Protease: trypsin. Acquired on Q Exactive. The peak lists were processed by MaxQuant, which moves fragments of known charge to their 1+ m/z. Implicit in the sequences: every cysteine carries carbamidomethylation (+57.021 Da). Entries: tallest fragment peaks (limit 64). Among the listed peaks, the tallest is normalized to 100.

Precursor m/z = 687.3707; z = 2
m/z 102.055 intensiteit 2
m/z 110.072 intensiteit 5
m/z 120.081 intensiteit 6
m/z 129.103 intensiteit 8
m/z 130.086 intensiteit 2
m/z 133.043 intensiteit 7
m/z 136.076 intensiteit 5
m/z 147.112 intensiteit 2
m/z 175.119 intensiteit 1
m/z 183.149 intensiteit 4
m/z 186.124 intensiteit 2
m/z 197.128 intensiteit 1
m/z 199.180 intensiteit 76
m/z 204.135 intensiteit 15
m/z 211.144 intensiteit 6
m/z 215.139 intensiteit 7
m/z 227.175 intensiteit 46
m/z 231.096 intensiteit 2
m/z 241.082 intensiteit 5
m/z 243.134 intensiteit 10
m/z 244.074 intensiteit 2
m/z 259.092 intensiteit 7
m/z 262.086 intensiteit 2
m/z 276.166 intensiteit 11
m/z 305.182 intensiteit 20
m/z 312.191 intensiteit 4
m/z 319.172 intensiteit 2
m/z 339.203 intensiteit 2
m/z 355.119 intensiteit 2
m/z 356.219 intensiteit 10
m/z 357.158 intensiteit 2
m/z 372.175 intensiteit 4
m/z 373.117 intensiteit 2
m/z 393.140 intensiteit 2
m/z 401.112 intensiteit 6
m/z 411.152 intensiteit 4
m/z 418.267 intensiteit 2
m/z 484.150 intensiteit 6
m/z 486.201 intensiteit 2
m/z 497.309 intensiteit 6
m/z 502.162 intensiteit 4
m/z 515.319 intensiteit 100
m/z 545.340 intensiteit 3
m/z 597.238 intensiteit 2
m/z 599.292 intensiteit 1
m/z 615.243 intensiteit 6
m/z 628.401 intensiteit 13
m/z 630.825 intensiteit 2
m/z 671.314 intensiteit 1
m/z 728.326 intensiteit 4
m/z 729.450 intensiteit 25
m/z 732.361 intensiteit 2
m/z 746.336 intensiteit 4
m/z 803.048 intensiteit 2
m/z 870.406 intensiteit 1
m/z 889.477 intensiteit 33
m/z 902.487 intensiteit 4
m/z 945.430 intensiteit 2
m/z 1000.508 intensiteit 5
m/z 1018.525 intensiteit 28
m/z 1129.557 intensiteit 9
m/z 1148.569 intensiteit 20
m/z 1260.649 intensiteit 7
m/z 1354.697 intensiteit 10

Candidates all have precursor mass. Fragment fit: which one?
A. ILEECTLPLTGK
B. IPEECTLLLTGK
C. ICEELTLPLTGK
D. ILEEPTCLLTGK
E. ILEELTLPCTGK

A (ILEECTLPLTGK). Per candidate, the matched b and y ions number 14 for A, 7 for B, 10 for C, 10 for D and 9 for E.

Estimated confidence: confident
Peak labels:
ion	m/z
y1	147.112
y2	204.135
y3	305.182
y4	418.267
y5	515.319
y6	628.401
y7	729.450
y8	889.477
y9	1018.525
y11	1260.649
y11++	630.825
b2	227.175
b3	356.219
b6	746.336
y1-H2O	129.103
y1-NH3	130.086
y2-H2O	186.124
y5-H2O	497.309
y9-H2O	1000.508
y10-H2O	1129.557
b6-H2O	728.326
a2	199.180
int LP-CO	183.149
int TL-H2O	197.128
int LP	211.144
int TL	215.139
int EE-CO	231.096
int EE-H2O	241.082
int LE	243.134
int CT-H2O	244.074
int EE	259.092
int CT	262.086
int TLP	312.191
int LEE	372.175
immonium E	102.055
immonium C(cam)	133.043